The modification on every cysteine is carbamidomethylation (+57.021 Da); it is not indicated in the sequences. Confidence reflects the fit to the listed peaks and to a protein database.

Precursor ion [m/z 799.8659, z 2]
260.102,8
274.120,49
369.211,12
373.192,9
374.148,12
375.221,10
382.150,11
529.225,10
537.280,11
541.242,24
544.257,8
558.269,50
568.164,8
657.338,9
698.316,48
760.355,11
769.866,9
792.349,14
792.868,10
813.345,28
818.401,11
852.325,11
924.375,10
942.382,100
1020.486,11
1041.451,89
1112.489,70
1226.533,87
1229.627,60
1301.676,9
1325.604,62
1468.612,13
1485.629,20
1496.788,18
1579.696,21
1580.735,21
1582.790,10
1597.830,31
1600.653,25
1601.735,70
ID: LCVNAVEDCYIDK
Confidence in the match: almost certain
Modifications: only the fixed ones | Theoretical neutral mass: 1597.7116 Da | Precursor error: +3.5 ppm | Bond coverage: 9 of 12 | Protein: Prothrombin (f2, A0A6P6PRM9) | Position in protein: 105-117
Peak identities:
- 375.221: y3
- 698.316: y5
- 813.345: y6
- 942.382: y7
- 1041.451: y8
- 1112.489: y9
- 1226.533: y10
- 1325.604: y11
- 1485.629: y12
- 274.120: b2
- 373.192: b3
- 558.269: b5
- 657.338: b6
- 924.375: y7-H2O
- 1468.612: y12-NH3
- 541.242: b5-NH3
- 374.148: int(CVN)

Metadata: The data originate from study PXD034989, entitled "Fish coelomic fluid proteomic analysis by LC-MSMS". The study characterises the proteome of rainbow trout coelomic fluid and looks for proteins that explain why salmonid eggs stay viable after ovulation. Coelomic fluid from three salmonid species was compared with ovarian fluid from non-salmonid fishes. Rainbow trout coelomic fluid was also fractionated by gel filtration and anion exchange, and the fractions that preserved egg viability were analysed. The protease used was trypsin. Mass spectrometer used: timsTOF Pro.